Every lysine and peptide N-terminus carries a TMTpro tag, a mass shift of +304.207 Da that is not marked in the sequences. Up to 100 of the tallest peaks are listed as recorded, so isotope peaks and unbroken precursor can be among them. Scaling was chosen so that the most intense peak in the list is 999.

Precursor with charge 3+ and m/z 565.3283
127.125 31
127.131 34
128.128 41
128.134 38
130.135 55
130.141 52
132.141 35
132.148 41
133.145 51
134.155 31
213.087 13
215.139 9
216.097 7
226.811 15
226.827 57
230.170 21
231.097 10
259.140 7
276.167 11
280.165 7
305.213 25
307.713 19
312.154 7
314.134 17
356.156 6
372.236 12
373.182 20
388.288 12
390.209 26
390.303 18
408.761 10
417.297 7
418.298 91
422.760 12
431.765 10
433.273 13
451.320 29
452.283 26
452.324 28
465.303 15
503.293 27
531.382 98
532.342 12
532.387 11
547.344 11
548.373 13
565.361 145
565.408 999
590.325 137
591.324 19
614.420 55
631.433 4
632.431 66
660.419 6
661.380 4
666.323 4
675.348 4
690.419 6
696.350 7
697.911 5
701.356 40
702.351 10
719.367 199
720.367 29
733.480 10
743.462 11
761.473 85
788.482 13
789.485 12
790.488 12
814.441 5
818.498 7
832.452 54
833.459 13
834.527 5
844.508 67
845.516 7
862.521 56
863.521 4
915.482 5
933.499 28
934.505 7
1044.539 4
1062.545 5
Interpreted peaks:
719.367 y6
590.325 y5
531.382 b2
418.298 b1
761.473 b4
844.508 b5-H2O
632.431 b3
862.521 b5
130.135 tag reporter
614.420 b3-H2O
832.452 y7
130.141 tag reporter
133.145 tag reporter
132.148 tag reporter
128.128 tag reporter
701.356 y6-H2O
128.134 tag reporter
132.141 tag reporter
127.131 tag reporter
134.155 tag reporter
127.125 tag reporter
720.367 y6 M+1
933.499 y8
503.293 y4
390.209 y3
305.213 tag ion
373.182 y3-NH3
591.324 y5 M+1
390.303 a1
833.459 y7 M+1
213.087 internal-TE-H2O
532.387 b2 M+1
276.167 y2
743.462 b4-H2O
231.097 internal-TE
733.480 a4
215.139 internal-LT
259.140 y2-NH3
934.505 y8 M+1
845.516 b5-H2O M+1
216.097 internal-NT
834.527 a5
915.482 y8-H2O
1062.545 y9
814.441 y7-H2O
863.521 b5 M+1
1044.539 y9-H2O
Best match: LLTETIESLNTR (prob. 99%)
Calculated mass: 1692.9583 Da
Precursor mass error: +2.8 ppm
Bond coverage: 10 of 11
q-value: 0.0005
Observed mass: 1692.963 Da

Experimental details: Proteins were subjected to digestion with trypsin. The instrument used was Orbitrap Fusion Lumos.